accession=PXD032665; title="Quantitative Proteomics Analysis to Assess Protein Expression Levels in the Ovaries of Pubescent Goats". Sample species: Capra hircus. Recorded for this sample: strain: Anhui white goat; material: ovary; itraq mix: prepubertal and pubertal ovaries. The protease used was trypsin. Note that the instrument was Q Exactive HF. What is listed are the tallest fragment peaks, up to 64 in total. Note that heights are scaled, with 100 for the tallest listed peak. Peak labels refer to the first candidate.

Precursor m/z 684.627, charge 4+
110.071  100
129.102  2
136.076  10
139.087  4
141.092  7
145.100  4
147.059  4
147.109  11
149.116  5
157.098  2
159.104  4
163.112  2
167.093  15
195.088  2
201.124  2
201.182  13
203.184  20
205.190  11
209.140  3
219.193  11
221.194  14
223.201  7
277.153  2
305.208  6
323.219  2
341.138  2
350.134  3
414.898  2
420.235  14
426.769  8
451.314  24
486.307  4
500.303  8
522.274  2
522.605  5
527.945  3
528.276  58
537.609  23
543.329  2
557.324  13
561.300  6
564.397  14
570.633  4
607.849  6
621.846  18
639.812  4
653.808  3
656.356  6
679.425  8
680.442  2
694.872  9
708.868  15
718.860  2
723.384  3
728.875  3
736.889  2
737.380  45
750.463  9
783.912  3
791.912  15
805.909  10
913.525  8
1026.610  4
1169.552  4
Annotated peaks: 451.314 (y1 +K[+304.2054]) | 564.397 (y2 +I) | 679.425 (y3 +D) | 750.463 (y4 +A) | 913.525 (y5 +Y) | 1026.610 (y6 +L) | 420.235 (b1 +[+304.2054]-D) | 426.769 (b2^2 +K[+304.2054]) | 500.303 (b3^2 +F) | 557.324 (b4^2 +N) | 621.846 (b5^2 +E) | 708.868 (b6^2 +C[+71.0371]) | 737.380 (b7^2 +G) | 805.909 (b8^2 +H) | 537.609 (b8^3) | 570.633 (b9^3 +V) | 728.875 (b7-NH3^2) | 167.093 (internal-GH-CO) | 195.088 (internal-GH) | 277.153 (internal-LY) | 350.134 (internal-YAD) | 110.071 (imm. H) | 136.076 (imm. Y) | 305.208 (tag ion)
Hits:
1) [+304.2054]-DK[+304.2054]FNEC[+71.0371]GHVLYADIK[+304.2054] | 90%
Elemental formula: C102[13C]21H195N30[15N]3O34S | Calculated mass: 2734.4880 Da | Explained intensity: 57% | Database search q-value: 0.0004 | From protein: Heterogeneous nuclear ribonucleoprotein M (HNRNPM, A0A452G6T0) | Protein positions: 632-646 | Measured neutral mass: 2734.479 Da | Residues the ladder does not order: none